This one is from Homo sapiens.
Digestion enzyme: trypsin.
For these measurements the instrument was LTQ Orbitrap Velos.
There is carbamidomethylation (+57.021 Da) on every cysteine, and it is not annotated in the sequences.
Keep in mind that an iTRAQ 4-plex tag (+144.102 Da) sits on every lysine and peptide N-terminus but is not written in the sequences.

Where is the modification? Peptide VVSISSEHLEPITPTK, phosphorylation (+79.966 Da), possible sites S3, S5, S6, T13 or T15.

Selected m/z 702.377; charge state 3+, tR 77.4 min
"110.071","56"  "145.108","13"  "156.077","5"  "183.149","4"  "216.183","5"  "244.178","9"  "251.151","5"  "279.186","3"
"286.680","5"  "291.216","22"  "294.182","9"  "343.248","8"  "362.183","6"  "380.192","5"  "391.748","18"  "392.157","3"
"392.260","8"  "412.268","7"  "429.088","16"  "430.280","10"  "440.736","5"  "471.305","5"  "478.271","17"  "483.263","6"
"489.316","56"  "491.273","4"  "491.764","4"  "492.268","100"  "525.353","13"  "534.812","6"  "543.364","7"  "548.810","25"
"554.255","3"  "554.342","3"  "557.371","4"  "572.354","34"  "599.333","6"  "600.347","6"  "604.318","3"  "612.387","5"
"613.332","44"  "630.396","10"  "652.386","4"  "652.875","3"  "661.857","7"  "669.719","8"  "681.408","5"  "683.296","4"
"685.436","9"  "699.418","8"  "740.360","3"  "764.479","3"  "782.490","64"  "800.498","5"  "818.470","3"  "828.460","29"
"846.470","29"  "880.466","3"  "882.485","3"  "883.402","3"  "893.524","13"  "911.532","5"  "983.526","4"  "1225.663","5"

T13, not T15, is consistent with y2 at 392.260 and y3 at 489.316. The assignment to T13 agrees with b8++ at 492.268, b10++ at 613.332 and b7 at 846.470, while the assignment to S6 does not. b8++ at 492.268, b10++ at 613.332 and b7 at 846.470: consistent with T13, not with S5. The site is T13: VVSISSEHLEPIT[Phospho]PTK.

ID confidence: 99%
What each peak is: immonium H = 110.07, intact tag = 145.11, a1 = 216.18, b1 = 244.18, int. HL = 251.15, y4-H3PO4++ = 286.68, y1 = 291.22, b2 = 343.25, int. EHL-H2O = 362.18, int. EHL = 380.19, y6-H3PO4++ = 391.75, int. PIT[Phospho] = 392.16, y2 = 392.26, b3-H2O = 412.27, b3 = 430.28, y6++ = 440.74, y3-H2O = 471.31, b8-H2O++ = 483.26, y3 = 489.32, b8++ = 492.27, b4-H2O = 525.35, b4 = 543.36, b9++ = 548.81, y4-H3PO4 = 572.35, b5-H2O = 612.39, b10++ = 613.33, b5 = 630.40, b11++ = 661.86, p-H3PO4+++ = 669.72, y5-H3PO4 = 685.44, b6-H2O = 699.42, y6-H3PO4 = 782.49, a7 = 818.47, b7-H2O = 828.46, b7 = 846.47, y6 = 880.47, y15-H3PO4++ = 882.49, y7-H3PO4 = 911.53, b8 = 983.53, b10 = 1225.66